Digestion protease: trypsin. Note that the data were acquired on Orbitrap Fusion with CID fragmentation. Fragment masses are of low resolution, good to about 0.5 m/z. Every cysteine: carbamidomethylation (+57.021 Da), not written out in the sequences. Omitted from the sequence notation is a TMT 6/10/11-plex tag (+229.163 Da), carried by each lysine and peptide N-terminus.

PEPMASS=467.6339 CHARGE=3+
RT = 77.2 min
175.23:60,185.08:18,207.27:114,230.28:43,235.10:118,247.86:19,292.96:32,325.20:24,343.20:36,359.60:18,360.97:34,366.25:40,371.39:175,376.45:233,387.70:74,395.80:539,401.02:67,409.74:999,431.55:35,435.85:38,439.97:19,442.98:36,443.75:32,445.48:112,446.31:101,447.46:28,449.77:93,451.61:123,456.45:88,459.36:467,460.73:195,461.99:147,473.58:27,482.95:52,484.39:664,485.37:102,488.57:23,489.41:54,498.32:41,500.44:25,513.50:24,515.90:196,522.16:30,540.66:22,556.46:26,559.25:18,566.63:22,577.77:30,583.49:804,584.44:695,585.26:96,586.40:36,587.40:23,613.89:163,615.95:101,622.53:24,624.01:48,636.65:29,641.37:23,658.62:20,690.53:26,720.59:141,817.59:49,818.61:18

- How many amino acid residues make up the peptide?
  10 residues long.

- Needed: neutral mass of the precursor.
  1399.880 Da, where the mass equals 3 times (m/z − 1.00728).

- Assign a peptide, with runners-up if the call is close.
  #1 ILQPHVIPVR, high, 99%

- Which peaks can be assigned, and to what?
  409.74 → b5++ or y7++
583.49 → y5
484.39 → y4
459.36 → b6++
515.90 → b7++
371.39 → y3
613.89 → b9++
461.99 → prec-H2O+++
720.59 → y6
485.37 → y4 13C
456.45 → b2
175.23 → y1
817.59 → y7
360.97 → y6++
556.46 → a3
818.61 → b5

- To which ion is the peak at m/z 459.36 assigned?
  Ion b6++ is the peak at m/z 459.36: the first 6 residues (ILQPHV), charge 2+.